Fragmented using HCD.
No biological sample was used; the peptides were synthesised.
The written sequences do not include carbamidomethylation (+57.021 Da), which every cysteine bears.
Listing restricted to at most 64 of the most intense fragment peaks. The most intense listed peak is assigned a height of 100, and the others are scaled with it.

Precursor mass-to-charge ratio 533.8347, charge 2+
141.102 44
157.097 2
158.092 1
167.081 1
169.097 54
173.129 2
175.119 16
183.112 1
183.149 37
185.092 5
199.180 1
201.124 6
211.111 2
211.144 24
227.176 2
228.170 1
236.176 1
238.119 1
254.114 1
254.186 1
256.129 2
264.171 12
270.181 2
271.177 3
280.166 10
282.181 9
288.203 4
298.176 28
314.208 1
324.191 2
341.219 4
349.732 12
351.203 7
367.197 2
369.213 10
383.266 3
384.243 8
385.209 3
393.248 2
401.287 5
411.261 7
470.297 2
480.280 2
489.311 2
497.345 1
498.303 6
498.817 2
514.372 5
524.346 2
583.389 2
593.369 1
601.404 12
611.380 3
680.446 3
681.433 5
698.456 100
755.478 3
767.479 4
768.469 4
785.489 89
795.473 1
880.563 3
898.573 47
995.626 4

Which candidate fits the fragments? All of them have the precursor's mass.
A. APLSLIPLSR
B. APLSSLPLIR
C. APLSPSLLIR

C, i.e. APLSPSLLIR. Counting the matched b and y ions gives 10 for A, 12 for B and 14 for C.

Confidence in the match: almost certain
Matched peaks: 175.12 y1+ +R | 288.20 y2+ +I | 401.29 y3+ +L | 514.37 y4+ +L | 601.40 y5+ +S | 698.46 y6+ +P | 349.73 y6++ | 785.49 y7+ +S | 393.25 y7++ | 898.57 y8+ +L | 995.63 y9+ +P | 169.10 b2+ +AP | 282.18 b3+ +L | 369.21 b4+ +S | 158.09 y1-NH3+ | 271.18 y2-NH3+ | 497.35 y4-NH3+ | 583.39 y5-H2O+ | 680.45 y6-H2O+ | 681.43 y6-NH3+ | 341.22 y6-NH3++ | 767.48 y7-H2O+ | 768.47 y7-NH3+ | 384.24 y7-H2O++ | 880.56 y8-H2O+ | 489.31 y9-H2O++ | 264.17 b3-H2O+ | 351.20 b4-H2O+ | 141.10 a2+ | 254.19 a3+ | 157.10 int SP-CO | 167.08 int SP-H2O | 173.13 int LS-CO | 183.11 int LS-H2O | 183.15 int PL-CO | 185.09 int SP | 199.18 int LL-CO | 201.12 int LS | 211.14 int PL | 227.18 int LL | 280.17 int PLS-H2O | 298.18 int PLS | 314.21 int SLL | 385.21 int LSPS | 411.26 int PSLL | 524.35 int PSLLI